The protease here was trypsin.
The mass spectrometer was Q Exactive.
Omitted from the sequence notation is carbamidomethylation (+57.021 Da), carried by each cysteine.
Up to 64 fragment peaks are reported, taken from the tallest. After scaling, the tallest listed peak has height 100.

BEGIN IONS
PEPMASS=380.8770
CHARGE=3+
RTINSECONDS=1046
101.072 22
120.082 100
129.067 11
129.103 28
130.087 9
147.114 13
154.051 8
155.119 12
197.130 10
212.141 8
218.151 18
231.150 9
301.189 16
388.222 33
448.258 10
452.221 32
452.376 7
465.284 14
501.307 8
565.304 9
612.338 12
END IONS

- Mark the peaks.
  imm(Q) (101.072), imm(F) (120.082), y1-18 (129.103), y1-17 (130.087), y1 (147.114), b2-18 (212.141), y2 (218.151), b3 (301.189), y4-64 (388.222), b4 (448.258), y4 (452.221), y5-64 (501.307), y5 (565.304)

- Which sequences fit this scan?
  KTAFQISM(ox)AK
Assignment confidence: 0.99

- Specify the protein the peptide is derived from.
  Cartilage intermediate layer protein 1 (CILP, O75339), residues 871 to 880.

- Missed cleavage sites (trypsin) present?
  1 missed: after K1.

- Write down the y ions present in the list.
  y1, y2, y4 and y5.